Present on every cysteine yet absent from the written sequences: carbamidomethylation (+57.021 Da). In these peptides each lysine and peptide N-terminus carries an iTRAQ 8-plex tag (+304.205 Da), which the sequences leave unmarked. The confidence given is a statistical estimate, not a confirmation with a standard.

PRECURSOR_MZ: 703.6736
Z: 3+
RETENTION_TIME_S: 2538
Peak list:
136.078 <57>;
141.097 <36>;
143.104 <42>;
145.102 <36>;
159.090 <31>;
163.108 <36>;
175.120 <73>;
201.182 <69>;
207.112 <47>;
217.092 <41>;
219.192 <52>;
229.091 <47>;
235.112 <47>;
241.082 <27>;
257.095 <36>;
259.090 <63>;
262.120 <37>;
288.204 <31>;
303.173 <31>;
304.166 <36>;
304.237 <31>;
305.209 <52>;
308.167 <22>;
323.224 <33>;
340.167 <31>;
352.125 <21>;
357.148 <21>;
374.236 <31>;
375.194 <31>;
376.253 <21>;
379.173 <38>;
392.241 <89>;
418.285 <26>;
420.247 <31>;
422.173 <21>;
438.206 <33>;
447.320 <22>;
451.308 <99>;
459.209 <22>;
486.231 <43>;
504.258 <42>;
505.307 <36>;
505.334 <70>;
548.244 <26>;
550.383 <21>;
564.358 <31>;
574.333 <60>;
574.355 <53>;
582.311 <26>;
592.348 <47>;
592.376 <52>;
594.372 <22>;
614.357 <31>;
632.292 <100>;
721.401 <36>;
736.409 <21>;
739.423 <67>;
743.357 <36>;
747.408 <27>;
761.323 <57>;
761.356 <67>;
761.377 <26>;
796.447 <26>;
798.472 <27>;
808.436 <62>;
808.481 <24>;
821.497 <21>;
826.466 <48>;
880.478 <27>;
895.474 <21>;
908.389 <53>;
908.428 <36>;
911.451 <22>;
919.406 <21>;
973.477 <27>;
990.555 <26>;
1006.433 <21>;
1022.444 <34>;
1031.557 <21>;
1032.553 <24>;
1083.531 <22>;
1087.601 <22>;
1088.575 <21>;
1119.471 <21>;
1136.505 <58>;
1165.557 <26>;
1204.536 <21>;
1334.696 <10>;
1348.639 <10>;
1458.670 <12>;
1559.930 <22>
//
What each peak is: 175.120 is y1, 304.166 is y2, 375.194 is y3, 632.292 is y5, 761.356 is y6, 908.428 is y7, 1022.444 is y8, 1136.505 is y9, 392.241 is b1, 505.334 is b2, 592.376 is b3, 739.423 is b4, 826.466 is b5, 1087.601 is b7, 486.231 is y4-H2O, 1119.471 is y9-NH3, 574.355 is b3-H2O, 808.436 is b5-H2O, 564.358 is a3, 798.472 is a5
Sequence: SLSFSFNNFEQEAER - very high
PTMs: only the fixed ones | Molecular formula: C86[13C]7H137N24[15N]O31 | Calculated monoisotopic mass: 2108.0118 Da | Precursor mass error: -6.1 ppm | Share of listed intensity explained: 31% | Organism: Arachis hypogaea | Observed mass: 2107.999 Da

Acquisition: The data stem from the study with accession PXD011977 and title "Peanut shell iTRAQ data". Material from Arachis hypogaea was analysed. Conditions of this sample: run type: fraction series; material: shell; extract: high-pH reversed-phase peptide fraction; itraq channels: mixed treatment conditions. The digesting enzyme was trypsin. Instrument for these spectra: TripleTOF 5600.